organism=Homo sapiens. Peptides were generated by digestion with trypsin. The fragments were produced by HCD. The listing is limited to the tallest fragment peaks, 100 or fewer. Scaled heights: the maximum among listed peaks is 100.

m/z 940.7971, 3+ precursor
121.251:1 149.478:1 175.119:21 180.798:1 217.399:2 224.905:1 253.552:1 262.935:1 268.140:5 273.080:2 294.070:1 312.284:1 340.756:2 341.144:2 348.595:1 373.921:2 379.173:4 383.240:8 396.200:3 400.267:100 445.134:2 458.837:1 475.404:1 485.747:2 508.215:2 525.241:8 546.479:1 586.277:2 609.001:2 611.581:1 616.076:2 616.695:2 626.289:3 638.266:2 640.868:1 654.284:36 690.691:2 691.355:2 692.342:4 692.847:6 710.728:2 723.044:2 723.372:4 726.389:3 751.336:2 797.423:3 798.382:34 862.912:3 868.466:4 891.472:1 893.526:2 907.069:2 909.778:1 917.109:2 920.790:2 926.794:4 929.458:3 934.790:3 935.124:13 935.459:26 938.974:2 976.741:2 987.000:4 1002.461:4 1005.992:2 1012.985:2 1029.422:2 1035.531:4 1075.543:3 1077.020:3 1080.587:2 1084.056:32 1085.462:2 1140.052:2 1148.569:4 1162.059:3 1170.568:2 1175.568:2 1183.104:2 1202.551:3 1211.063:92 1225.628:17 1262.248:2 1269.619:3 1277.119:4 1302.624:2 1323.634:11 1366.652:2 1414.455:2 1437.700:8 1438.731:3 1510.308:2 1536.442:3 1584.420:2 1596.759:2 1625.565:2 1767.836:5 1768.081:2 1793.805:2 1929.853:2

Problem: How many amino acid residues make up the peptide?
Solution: It contains 27 residues.

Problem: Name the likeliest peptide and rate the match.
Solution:
#1 (pyro)-QRQEEPPPGPQRPDQSAAAAGPGDPKR: 0.99

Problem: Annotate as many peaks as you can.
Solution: 175.119 (y(1)), 268.140 (b(2)), 341.144 (PDQ internal), 379.173 (b(3)-NH3), 383.240 (y(3)-NH3), 396.200 (b(3)), 400.267 (y(3)), 508.215 (b(4)-NH3), 525.241 (b(4)), 626.289 (a(5)), 654.284 (b(5)), 692.342 (b(12)²⁺), 692.847 (b(12)²⁺ iso1), 726.389 (y(7)), 751.336 (b(6)), 797.423 (y(8)), 798.382 (b(14)²⁺), 868.466 (y(9)), 934.790 (p-H2O³⁺), 935.124 (p-NH3³⁺), 935.459 (p-NH3³⁺ iso1), 987.000 (y(20)²⁺), 1002.461 (b(9)), 1035.531 (y(21)²⁺), 1075.543 (y(22)-NH3²⁺), 1084.056 (y(22)²⁺), 1140.052 (y(23)-NH3²⁺), 1148.569 (y(23)²⁺), 1202.551 (b(24)-NH3²⁺), 1211.063 (b(24)²⁺), 1225.628 (y(13)), 1277.119 (y(25)²⁺), 1323.634 (b(26)²⁺), 1366.652 (b(12)-NH3), 1437.700 (y(15)), 1793.805 (b(16)-NH3)

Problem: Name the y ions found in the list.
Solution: y1, y3, y7, y8, y9, y13, y15, y20, y21, y22, y23 and y25.

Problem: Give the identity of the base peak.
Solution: The ion y(3) accounts for m/z 400.267: the last 3 residues (PKR), charge 1+.

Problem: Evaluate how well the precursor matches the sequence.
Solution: The expected m/z is 940.7972, making the error -0.2 ppm.